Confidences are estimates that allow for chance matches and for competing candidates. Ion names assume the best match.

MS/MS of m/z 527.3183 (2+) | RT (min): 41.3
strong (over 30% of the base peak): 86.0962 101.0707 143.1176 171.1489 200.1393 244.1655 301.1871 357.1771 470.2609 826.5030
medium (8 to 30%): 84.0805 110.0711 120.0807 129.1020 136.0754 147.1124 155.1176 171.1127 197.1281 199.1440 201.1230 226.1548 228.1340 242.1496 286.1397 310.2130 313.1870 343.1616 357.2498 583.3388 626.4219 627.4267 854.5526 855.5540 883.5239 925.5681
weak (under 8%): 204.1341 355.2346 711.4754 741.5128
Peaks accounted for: y1 +K at 147.11 | y2 +P at 244.17 | y3 +L at 357.25 | y6 +LQI at 711.48 | y7 +D at 826.50 | y8 +V at 925.57 | b2 +[+57.0215]-AV at 228.13 | b3 +D at 343.16 | y1-H2O at 129.10 | y2-H2O at 226.15 | a1 at 101.07 | a2 at 200.14 | internal-LQI at 355.23 | internal-DLQ at 357.18 | internal-DLQI at 470.26 | imm(K-NH3) at 84.08 | imm(L/I) at 86.10
Proposed peptide: [+57.0215]-AVDLQILPK
Confidence: 0.75
Neutral mass: 1052.622 Da

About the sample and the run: Biological source: Mus musculus. Conditions of this sample: material: keratinocytes; genotype: Cre-inducible TurboID-MAP3K1 transgenic. Enzyme: trypsin. Instrument and fragmentation method: Orbitrap Eclipse, HCD.